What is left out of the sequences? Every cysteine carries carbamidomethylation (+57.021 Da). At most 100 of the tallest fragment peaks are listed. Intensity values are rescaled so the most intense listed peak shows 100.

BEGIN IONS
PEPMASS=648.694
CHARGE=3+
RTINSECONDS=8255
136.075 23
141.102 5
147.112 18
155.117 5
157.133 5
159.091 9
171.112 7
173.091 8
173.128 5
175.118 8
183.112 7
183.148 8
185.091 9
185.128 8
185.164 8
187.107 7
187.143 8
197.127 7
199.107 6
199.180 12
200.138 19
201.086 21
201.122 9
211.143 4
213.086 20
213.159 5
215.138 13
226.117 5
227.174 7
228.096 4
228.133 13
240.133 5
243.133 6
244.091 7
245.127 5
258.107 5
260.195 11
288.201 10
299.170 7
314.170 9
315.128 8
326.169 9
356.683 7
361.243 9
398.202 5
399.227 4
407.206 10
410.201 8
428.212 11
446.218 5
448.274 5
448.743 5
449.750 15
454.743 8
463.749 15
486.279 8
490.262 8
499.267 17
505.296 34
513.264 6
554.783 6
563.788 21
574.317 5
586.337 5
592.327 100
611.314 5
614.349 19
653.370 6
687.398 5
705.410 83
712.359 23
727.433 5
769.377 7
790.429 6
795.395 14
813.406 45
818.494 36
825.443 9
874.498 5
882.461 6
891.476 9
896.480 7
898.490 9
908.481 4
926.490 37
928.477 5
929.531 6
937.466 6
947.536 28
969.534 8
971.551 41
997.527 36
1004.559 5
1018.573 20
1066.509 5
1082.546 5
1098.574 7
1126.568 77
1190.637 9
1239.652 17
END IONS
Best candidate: TPIREDTLAELLSGSTLK
Chance of being right: 99%
Could also be: none in contention
Theoretical neutral mass: 1943.0575 Da
Bond coverage: 14 of 17
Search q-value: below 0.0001
Protein's organism: Sparus aurata
Observed mass: 1943.060 Da
Residues the ladder does not order: T1-P2, I3-E5
Fragment annotation:
- 147.112: y1
- 157.133: int LA-CO
- 171.112: a2
- 173.091: int AE-CO
- 173.128: int LS-CO
- 183.112: int LS-H2O
- 183.148: int PI-CO
- 185.128: int LA
- 187.143: int TL-CO
- 197.127: int TL-H2O
- 199.107: b2
- 199.180: int LL-CO
- 201.086: int AE
- 201.122: int LS
- 211.143: int PI
- 215.138: int TL
- 227.174: int LL
- 243.133: int EL
- 260.195: y2
- 299.170: b5²⁺
- 314.170: int LAE
- 356.683: b6²⁺
- 361.243: y3
- 398.202: b7-H2O²⁺
- 407.206: b7²⁺
- 448.274: y4
- 454.743: b8-H2O²⁺
- 463.749: b8²⁺
- 490.262: b9-H2O²⁺
- 499.267: b9²⁺
- 505.296: y5
- 554.783: b10-H2O²⁺
- 563.788: b10²⁺
- 574.317: y6-H2O
- 592.327: y6
- 611.314: int PIRED
- 687.398: y7-H2O
- 705.410: y7
- 712.359: b6
- 795.395: b7-H2O
- 813.406: b7
- 818.494: y8
- 898.490: a8
- 908.481: b8-H2O
- 926.490: b8
- 929.531: y9-H2O
- 947.536: y9
- 969.534: a9
- 997.527: b9
- 1018.573: y10
- 1098.574: a10
- 1126.568: b10
- 1239.652: b11

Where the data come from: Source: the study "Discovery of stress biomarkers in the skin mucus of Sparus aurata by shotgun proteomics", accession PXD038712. Organism(s): Sparus aurata. Conditions of this sample: material: skin mucus; treatment: hypoxia. Proteolytic enzyme: trypsin. Measured on Q Exactive.